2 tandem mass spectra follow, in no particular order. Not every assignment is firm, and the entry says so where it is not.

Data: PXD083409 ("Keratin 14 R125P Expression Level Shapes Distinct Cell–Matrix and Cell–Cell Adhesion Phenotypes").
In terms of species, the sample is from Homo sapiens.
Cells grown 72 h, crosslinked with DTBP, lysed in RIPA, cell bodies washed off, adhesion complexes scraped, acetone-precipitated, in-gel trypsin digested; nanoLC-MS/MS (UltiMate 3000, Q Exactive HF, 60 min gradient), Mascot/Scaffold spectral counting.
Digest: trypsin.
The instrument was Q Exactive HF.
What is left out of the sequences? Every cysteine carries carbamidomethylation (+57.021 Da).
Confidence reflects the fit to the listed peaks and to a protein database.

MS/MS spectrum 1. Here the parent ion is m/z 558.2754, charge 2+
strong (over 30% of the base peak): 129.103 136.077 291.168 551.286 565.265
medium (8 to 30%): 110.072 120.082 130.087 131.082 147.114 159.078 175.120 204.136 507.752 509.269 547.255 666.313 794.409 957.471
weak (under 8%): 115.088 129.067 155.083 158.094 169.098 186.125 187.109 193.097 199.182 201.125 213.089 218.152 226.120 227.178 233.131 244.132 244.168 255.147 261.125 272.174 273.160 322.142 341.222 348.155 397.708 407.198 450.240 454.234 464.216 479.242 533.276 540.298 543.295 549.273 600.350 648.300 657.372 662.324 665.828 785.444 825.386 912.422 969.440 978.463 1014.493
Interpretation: TGYKDPYSGK
Confidence in the match: near certain, 99%
Modified residues: none
Organism: Homo sapiens
Neutral mass: 1114.536 Da
Peaks accounted for: 147.114 -> y1, 204.136 -> y2, 291.168 -> y3, 454.234 -> y4, 551.286 -> y5, 666.313 -> y6, 794.409 -> y7, 397.708 -> y7^2, 957.471 -> y8, 479.242 -> y8^2, 1014.493 -> y9, 507.752 -> y9^2, 159.078 -> b2, 322.142 -> b3, 450.240 -> b4, 565.265 -> b5, 662.324 -> b6, 825.386 -> b7, 912.422 -> b8, 969.440 -> b9, 129.103 -> y1-H2O, 130.087 -> y1-NH3, 186.125 -> y2-H2O, 187.109 -> y2-NH3, 273.160 -> y3-H2O, 533.276 -> y5-H2O, 648.300 -> y6-H2O, 547.255 -> b5-H2O, 131.082 -> a2, 549.273 -> precursor-H2O^2, 213.089 -> int DP, 233.131 -> int PY-CO, 244.132 -> int KD, 261.125 -> int PY, 348.155 -> int PYS, 407.198 -> int YKD, 464.216 -> int GYKD, 136.077 -> Imm-Y

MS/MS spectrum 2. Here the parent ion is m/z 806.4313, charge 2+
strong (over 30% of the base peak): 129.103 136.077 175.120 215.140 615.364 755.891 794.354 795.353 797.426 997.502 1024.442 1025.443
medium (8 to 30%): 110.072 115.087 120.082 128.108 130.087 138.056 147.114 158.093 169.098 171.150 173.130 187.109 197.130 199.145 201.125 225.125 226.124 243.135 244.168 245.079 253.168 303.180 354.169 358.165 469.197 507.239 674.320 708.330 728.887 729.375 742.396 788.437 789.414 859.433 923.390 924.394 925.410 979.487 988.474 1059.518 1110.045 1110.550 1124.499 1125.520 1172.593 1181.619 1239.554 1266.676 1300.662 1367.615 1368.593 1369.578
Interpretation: [Acetyl]-LRQLAEEDLAQQR
Confidence in the match: likely, 80%
Neutral mass: 1610.848 Da
Peaks accounted for: 175.120 -> y1, 303.180 -> y2, 615.364 -> y5, 859.433 -> y7, 988.474 -> y8, 1059.518 -> y9, 1172.593 -> y10, 1300.662 -> y11, 728.887 -> y12^2, 997.502 -> b8, 1181.619 -> b10, 158.093 -> y1-NH3, 979.487 -> b8-H2O, 128.108 -> a1, 797.426 -> precursor-H2O^2, 358.165 -> int EDL